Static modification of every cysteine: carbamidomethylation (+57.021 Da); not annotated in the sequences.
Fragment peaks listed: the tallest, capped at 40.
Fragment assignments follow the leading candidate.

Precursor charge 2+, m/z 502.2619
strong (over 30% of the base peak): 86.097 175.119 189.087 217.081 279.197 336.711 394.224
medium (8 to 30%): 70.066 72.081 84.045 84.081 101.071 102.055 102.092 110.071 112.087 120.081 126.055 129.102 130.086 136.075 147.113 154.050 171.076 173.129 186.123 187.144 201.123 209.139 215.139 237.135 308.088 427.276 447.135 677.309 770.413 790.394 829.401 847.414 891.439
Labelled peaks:
175.119 → y1
279.197 → y4++
336.711 → y5++
394.224 → y6++
217.081 → b2
447.135 → b4
829.401 → b7
427.276 → y3-NH3
770.413 → y6-NH3
189.087 → a2
84.045 → imm E-H2O
86.097 → imm L/I
102.055 → imm E
112.087 → imm R-NH3
Putative peptide: SEDDILRR
Probability: 99%
Alternative assignments: nothing close
PTMs: none
Theoretical neutral mass: 1002.5094 Da
Intensity explained: 56%
Bonds covered: 4 of 7
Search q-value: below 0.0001
Organism: Danio rerio
Residues whose order the peaks leave open: S1-E2, I5-R7

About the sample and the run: Biological source: Danio rerio. Proteins were subjected to digestion with trypsin. MS instrument: Q Exactive.